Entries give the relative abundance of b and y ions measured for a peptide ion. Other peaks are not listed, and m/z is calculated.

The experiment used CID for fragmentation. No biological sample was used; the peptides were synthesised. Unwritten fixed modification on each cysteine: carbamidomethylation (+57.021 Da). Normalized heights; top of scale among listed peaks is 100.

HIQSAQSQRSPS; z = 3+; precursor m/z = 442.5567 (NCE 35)
203.103, 6 <y2>;
269.143, 12 <b5(2+)>;
290.135, 3 <y3>;
331.167, 9 <y6(2+)>;
333.172, 12 <b6(2+)>;
376.688, 10 <b7(2+)>;
379.209, 2 <b3>;
395.196, 18 <y7(2+)>;
430.715, 100 <y8(2+)>;
466.241, 5 <b4>;
518.768, 6 <b9(2+)>;
537.278, 15 <b5>;
538.260, 6 <y10(2+)>;
562.284, 20 <b10(2+)>;
574.294, 8 <y5>;
661.326, 16 <y6>;
665.337, 6 <b6>;
789.385, 4 <y7>

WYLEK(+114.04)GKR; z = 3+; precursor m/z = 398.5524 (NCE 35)
301.690, 3 <y4(2+)>;
350.150, 6 <b2>;
360.235, 3 <y3>;
366.212, 5 <y5(2+)>;
422.754, 67 <y6(2+)>;
504.285, 27 <y7(2+)>;
510.269, 100 <b7(2+)>

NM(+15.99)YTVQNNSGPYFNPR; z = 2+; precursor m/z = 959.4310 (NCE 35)
272.172, 13 <y2>;
386.215, 89 <y3>;
425.149, 14 <b3>;
469.230, 1 <y8(2+)>;
526.197, 26 <b4>;
533.283, 42 <y4>;
583.273, 3 <y10(2+)>;
625.265, 12 <b5>;
647.302, 2 <y11(2+)>;
696.346, 9 <y5>;
747.360, 4 <y13(2+)>;
753.324, 27 <b6>;
793.399, 90 <y6>;
828.892, 31 <y14(2+)>;
850.421, 92 <y7>;
867.367, 24 <b7>;
902.410, 15 <y15(2+)>;
937.453, 68 <y8>;
981.409, 15 <b8>;
1051.496, 73 <y9>;
1068.442, 24 <b9>;
1125.463, 22 <b10>;
1165.538, 79 <y10>;
1222.516, 1 <b11>;
1293.597, 100 <y11>;
1385.579, 19 <b12>;
1392.666, 40 <y12>;
1493.713, 33 <y13>;
1532.647, 54 <b13>;
1646.690, 63 <b14>;
1656.776, 15 <y14>;
1743.743, 3 <b15>

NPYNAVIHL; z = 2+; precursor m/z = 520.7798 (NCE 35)
212.103, 6 <b2>;
269.161, 17 <y2>;
375.166, 15 <b3>;
382.245, 21 <y3>;
415.232, 16 <y7(2+)>;
455.233, 76 <b8(2+)>;
463.758, 100 <y8(2+)>;
481.313, 24 <y4>;
489.209, 10 <b4>;
552.350, 26 <y5>;
560.246, 6 <b5>;
659.315, 4 <b6>;
666.393, 30 <y6>;
772.399, 6 <b7>;
829.457, 20 <y7>;
909.458, 10 <b8>;
926.509, 1 <y8>

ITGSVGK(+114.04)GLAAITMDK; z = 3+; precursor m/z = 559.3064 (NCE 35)
197.094, 2 <y3(2+)>;
215.139, 16 <b2>;
247.618, 1 <y4(2+)>;
262.140, 7 <y2>;
272.160, 1 <b3>;
304.160, 2 <y5(2+)>;
339.678, 2 <y6(2+)>;
359.193, 6 <b4>;
375.197, 5 <y7(2+)>;
379.214, 4 <b7(2+)>;
393.180, 10 <y3>;
407.725, 2 <b8(2+)>;
431.739, 4 <y8(2+)>;
458.261, 18 <b5>;
460.250, 3 <y9(2+)>;
464.267, 15 <b9(2+)>;
494.228, 31 <y4>;
499.785, 13 <b10(2+)>;
515.282, 12 <b6>;
535.304, 21 <b11(2+)>;
581.318, 5 <y10(2+)>;
591.846, 11 <b12(2+)>;
607.312, 34 <y5>;
609.829, 39 <y11(2+)>;
642.370, 9 <b13(2+)>;
659.363, 26 <y12(2+)>;
678.349, 44 <y6>;
702.879, 5 <y13(2+)>;
707.890, 31 <b14(2+)>;
731.390, 100 <y14(2+)>;
749.386, 43 <y7>;
757.420, 8 <b7>;
765.403, 16 <b15(2+)>;
781.914, 44 <y15(2+)>;
814.442, 6 <b8>;
862.470, 2 <y8>;
919.492, 8 <y9>;
927.526, 5 <b9>;
1069.600, 2 <b11>

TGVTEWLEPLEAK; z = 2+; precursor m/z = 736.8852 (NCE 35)
218.150, 4 <y2>;
258.145, 4 <b3>;
347.193, 4 <y3>;
359.193, 5 <b4>;
460.277, 5 <y4>;
488.235, 18 <b5>;
493.271, 3 <y8(2+)>;
557.329, 91 <y5>;
608.316, 8 <y10(2+)>;
657.851, 6 <y11(2+)>;
674.314, 24 <b6>;
686.372, 100 <y6>;
787.398, 35 <b7>;
799.456, 73 <y7>;
916.441, 43 <b8>;
985.535, 85 <y8>;
1114.578, 21 <y9>;
1126.578, 8 <b10>;
1215.626, 37 <y10>;
1255.620, 21 <b11>;
1326.658, 8 <b12>

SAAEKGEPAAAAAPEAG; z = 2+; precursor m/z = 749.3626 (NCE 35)
359.156, 1 <b4>;
373.172, 54 <y4>;
444.209, 18 <y5>;
487.251, 7 <b5>;
492.243, 2 <b11(2+)>;
515.246, 4 <y6>;
527.762, 6 <b12(2+)>;
544.273, 1 <b6>;
563.280, 8 <b13(2+)>;
586.283, 11 <y7>;
611.807, 2 <b14(2+)>;
634.810, 4 <y14(2+)>;
657.320, 4 <y8>;
670.328, 5 <y15(2+)>;
673.315, 28 <b7>;
676.328, 17 <b15(2+)>;
705.847, 1 <y16(2+)>;
711.847, 58 <b16(2+)>;
728.357, 1 <y9>;
770.368, 1 <b8>;
825.410, 31 <y10>;
841.405, 8 <b9>;
912.442, 19 <b10>;
983.479, 14 <b11>;
1011.474, 3 <y12>;
1054.516, 33 <b12>;
1125.553, 100 <b13>;
1139.569, 2 <y13>

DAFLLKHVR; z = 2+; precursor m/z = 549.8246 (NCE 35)
175.119, 11 <y1>;
187.071, 5 <b2>;
270.174, 2 <y4(2+)>;
274.187, 13 <y2>;
326.716, 5 <y5(2+)>;
334.140, 63 <b3>;
383.258, 20 <y6(2+)>;
411.246, 99 <y3>;
413.235, 3 <b7(2+)>;
447.224, 45 <b4>;
456.793, 81 <y7(2+)>;
492.311, 100 <y8(2+)>;
539.341, 79 <y4>;
560.308, 14 <b5>;
652.425, 94 <y5>;
688.403, 2 <b6>;
765.509, 43 <y6>;
825.462, 1 <b7>;
912.578, 6 <y7>;
924.530, 18 <b8>

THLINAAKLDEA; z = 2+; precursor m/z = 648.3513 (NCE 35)
219.098, 2 <y2>;
239.114, 32 <b2>;
334.124, 5 <y3>;
352.198, 49 <b3>;
359.193, 1 <y7(2+)>;
416.214, 1 <y8(2+)>;
447.209, 7 <y4>;
465.282, 24 <b4>;
472.756, 3 <y9(2+)>;
481.793, 12 <b9(2+)>;
529.298, 2 <y10(2+)>;
539.306, 37 <b10(2+)>;
575.304, 18 <y5>;
579.325, 14 <b5>;
597.828, 21 <y11(2+)>;
603.828, 100 <b11(2+)>;
717.378, 15 <y7>;
721.399, 42 <b7>;
831.421, 48 <y8>;
849.494, 22 <b8>;
944.505, 58 <y9>;
962.578, 12 <b9>;
1057.589, 74 <y10>;
1077.605, 15 <b10>